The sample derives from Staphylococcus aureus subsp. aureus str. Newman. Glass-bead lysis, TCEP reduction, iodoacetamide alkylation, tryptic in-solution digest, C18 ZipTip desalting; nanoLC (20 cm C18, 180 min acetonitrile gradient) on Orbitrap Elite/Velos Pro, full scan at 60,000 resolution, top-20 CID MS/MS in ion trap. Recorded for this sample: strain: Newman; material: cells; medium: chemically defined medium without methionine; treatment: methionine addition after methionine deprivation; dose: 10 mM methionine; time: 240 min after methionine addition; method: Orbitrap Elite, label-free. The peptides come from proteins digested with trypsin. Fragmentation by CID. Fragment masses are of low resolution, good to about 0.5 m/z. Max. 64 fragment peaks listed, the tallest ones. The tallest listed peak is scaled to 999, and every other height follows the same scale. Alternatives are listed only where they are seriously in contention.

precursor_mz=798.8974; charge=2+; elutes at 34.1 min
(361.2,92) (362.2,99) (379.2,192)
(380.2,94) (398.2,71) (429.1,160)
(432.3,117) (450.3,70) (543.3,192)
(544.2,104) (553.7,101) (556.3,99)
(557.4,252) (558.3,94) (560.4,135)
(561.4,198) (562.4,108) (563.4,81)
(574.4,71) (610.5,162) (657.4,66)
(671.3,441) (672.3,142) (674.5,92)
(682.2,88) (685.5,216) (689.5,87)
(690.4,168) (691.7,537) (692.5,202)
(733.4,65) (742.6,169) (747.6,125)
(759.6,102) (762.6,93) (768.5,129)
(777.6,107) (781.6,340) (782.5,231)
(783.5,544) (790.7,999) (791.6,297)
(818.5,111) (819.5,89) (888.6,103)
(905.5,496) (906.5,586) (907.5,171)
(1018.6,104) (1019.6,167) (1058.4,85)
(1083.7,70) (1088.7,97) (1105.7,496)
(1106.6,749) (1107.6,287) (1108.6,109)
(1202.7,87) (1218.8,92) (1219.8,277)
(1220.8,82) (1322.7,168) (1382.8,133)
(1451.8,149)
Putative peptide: NTYISISEEQREK [firm, 99%]
Modified residues: none
Matched intensity: 27%
Source protein: HTH-type transcriptional regulator SarS (sarS, A6QD96)
Residues: 91-103
Taxon: Staphylococcus aureus
Fragment matches: b3-H2O (361.2); b3-NH3 (362.2); b3 (379.2); y3 (432.3); y4-NH3 (543.3); y4 (560.4); b5-H2O (561.4); b6-H2O (674.5); y5 (689.5); y11²⁺ (691.7); y6 (818.5); y7-NH3 (888.6); y7 (905.5); y8 (1018.6); b9-H2O (1019.6); y9 (1105.7); y10 (1218.8)